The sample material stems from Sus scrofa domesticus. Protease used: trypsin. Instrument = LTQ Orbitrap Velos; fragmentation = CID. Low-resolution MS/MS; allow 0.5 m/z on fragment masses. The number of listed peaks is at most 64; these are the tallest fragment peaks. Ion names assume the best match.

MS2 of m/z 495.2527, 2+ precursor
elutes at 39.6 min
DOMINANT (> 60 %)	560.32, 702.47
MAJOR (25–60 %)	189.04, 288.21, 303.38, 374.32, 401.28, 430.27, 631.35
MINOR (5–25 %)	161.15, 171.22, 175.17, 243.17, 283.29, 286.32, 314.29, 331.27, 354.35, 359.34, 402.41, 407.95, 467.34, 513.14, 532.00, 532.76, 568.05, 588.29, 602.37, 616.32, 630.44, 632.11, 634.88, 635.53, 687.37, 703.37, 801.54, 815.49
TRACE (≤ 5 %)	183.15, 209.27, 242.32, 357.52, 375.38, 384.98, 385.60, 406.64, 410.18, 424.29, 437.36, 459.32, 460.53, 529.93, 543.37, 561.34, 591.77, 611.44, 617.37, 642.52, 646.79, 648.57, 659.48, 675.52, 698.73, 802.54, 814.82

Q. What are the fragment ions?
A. 175.17 y1 +R, 303.38 y2 +Q, 374.32 y3 +A, 560.32 y4 +W, 631.35 y5 +A, 702.47 y6 +A, 801.54 y7 +V, 401.28 y7++, 189.04 b2 +GM, 288.21 b3 +V, 359.34 b4 +A, 430.27 b5 +A, 616.32 b6 +W, 687.37 b7 +A, 815.49 b8 +Q, 543.37 y4-NH3, 171.22 b2-H2O, 161.15 a2, 331.27 a4, 375.38 y3 isotope, 561.34 y4 isotope, 617.37 b6 isotope, 703.37 y6 isotope, 802.54 y7 isotope

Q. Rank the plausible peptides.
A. GMVAAWAQR (very strong, 99%)

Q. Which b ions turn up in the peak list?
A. b2, b3, b4, b5, b6, b7 and b8.